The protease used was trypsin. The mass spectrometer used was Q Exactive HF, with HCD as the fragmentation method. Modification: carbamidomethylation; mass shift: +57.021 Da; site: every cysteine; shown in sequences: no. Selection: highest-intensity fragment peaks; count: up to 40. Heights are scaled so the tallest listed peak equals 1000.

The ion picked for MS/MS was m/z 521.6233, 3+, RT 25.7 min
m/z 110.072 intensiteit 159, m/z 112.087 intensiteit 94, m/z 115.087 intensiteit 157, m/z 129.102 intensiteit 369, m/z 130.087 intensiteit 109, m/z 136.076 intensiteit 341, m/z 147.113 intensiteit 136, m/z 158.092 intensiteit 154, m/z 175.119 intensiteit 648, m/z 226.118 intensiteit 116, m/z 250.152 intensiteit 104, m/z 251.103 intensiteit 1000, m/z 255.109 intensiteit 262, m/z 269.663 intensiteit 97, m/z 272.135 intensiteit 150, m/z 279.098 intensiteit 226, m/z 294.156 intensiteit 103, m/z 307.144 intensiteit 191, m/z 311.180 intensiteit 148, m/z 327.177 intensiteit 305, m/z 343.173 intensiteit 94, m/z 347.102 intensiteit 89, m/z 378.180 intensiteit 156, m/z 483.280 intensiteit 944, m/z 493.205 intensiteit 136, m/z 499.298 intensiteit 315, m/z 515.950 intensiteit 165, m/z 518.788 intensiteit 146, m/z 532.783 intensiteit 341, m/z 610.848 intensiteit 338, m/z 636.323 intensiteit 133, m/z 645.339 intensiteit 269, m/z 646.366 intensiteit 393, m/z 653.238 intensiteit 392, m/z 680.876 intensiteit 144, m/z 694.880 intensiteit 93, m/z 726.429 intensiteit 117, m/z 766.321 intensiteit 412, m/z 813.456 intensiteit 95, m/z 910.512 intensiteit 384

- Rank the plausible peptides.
  DRAPGRPSGGLPQVR, 99%

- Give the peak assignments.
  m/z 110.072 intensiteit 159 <?>, m/z 112.087 intensiteit 94 <immonium R-NH3>, m/z 115.087 intensiteit 157 <?>, m/z 129.102 intensiteit 369 <?>, m/z 130.087 intensiteit 109 <?>, m/z 136.076 intensiteit 341 <?>, m/z 147.113 intensiteit 136 <?>, m/z 158.092 intensiteit 154 <y(1)-NH3>, m/z 175.119 intensiteit 648 <y(1)>, m/z 226.118 intensiteit 116 <PQ internal>, m/z 250.152 intensiteit 104 <y(4)(2+)>, m/z 251.103 intensiteit 1000 <?>, m/z 255.109 intensiteit 262 <b(2)-NH3>, m/z 269.663 intensiteit 97 <?>, m/z 272.135 intensiteit 150 <b(2)>, m/z 279.098 intensiteit 226 <?>, m/z 294.156 intensiteit 103 <?>, m/z 307.144 intensiteit 191 <?>, m/z 311.180 intensiteit 148 <?>, m/z 327.177 intensiteit 305 <b(6)(2+)>, m/z 343.173 intensiteit 94 <b(3)>, m/z 347.102 intensiteit 89 <?>, m/z 378.180 intensiteit 156 <?>, m/z 483.280 intensiteit 944 <y(14)(3+)>, m/z 493.205 intensiteit 136 <?>, m/z 499.298 intensiteit 315 <y(4)>, m/z 515.950 intensiteit 165 <p-NH3(3+)>, m/z 518.788 intensiteit 146 <?>, m/z 532.783 intensiteit 341 <b(11)(2+)>, m/z 610.848 intensiteit 338 <y(12)(2+)>, m/z 636.323 intensiteit 133 <b(6)-NH3>, m/z 645.339 intensiteit 269 <b(13)(2+)>, m/z 646.366 intensiteit 393 <y(13)(2+)>, m/z 653.238 intensiteit 392 <?>, m/z 680.876 intensiteit 144 <?>, m/z 694.880 intensiteit 93 <b(14)(2+)>, m/z 726.429 intensiteit 117 <y(7)>, m/z 766.321 intensiteit 412 <?>, m/z 813.456 intensiteit 95 <y(8)>, m/z 910.512 intensiteit 384 <y(9)>